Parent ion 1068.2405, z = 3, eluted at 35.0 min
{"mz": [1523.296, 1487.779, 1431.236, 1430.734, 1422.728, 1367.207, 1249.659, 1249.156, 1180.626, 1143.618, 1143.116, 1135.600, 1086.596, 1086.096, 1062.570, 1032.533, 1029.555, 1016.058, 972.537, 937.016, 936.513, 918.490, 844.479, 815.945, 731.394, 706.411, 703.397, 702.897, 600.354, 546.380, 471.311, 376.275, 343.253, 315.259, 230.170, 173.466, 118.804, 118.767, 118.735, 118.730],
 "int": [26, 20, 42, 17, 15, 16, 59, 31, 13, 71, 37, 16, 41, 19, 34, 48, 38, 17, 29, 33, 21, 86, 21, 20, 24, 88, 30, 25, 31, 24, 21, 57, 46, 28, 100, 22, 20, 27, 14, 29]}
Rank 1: (tmt)-IQEMLQYLRPEQLWINPDC(cam)GLK(tmt) (99%)
Modifications: a TMT 6/10/11-plex tag on the N-terminus, carbamidomethylation on C19 and a TMT 6/10/11-plex tag on K22 | Chemical formula: C139[13C]8H234N34[15N]2O39S2 | Explained intensity: 84% | Protein: 5-methyltetrahydropteroyltriglutamate--homocysteine S-methyltransferase (CTHT_0023250, G0S4R4) | Position in protein: 719-740 | Residues whose order the peaks leave open: L8-R9, P10-E11, Q12-L13, P17-D18, G20-L21
Fragment ions:
230.170,tag ion
315.259,a1
343.253,b1
376.275,y1
471.311,b2
546.380,y3
600.354,b3
702.897,b9++
703.397,a4
706.411,y4
731.394,b4
815.945,b11++
844.479,b5
918.490,y6
936.513,b13++
937.016,b13++ 13C
972.537,b6
1029.555,b14++
1032.533,y7
1062.570,parent-NH3+++
1086.096,b15++
1086.596,b15++ 13C
1135.600,b7
1143.116,b16++
1143.618,b16++ 13C
1249.156,b18++
1249.659,b18++ 13C
1430.734,y21++
1431.236,y21++ 13C

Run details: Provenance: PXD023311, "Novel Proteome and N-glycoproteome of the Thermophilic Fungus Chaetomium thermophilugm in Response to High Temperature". Origin (species): Thermochaetoides thermophila. Conditions of this sample: strain: CGMCC 3.17990; material: mycelium; medium: CCM medium; time: 3 days growth; temperature: 30, 50 and 55 °C mixed in one TMT set; fraction: 7. Proteins were proteolysed with trypsin. Instrument and fragmentation method: Q Exactive Plus, HCD.